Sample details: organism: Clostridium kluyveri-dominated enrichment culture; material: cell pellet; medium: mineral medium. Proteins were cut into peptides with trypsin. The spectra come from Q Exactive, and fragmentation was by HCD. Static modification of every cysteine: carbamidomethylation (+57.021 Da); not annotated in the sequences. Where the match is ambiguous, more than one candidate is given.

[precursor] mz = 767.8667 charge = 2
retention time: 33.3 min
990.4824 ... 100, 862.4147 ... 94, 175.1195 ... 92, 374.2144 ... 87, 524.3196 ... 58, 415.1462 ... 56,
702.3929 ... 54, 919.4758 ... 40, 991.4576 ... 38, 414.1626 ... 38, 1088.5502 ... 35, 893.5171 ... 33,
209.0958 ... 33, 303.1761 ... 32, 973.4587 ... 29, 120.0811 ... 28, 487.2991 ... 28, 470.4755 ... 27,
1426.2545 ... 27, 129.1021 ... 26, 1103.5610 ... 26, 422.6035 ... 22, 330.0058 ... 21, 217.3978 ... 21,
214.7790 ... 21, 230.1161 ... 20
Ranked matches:
#1 QSTDLQCNTIAQR (prob. 0.99)
PTMs: only the fixed ones; Formula: C60H103N21O24S; Monoisotopic mass: 1533.7206 Da; Matched intensity: 59%; Measured neutral mass: 1533.719 Da; Order taken from the database: Q1-D4, N8-T9
Fragment annotation:
- 990.4824: y8
- 862.4147: y7
- 175.1195: y1
- 374.2144: y3
- 415.1462: b4-17
- 702.3929: y6
- 414.1626: b4-18
- 303.1761: y2
- 973.4587: y8-17
- 487.2991: y4
- 1103.5610: y9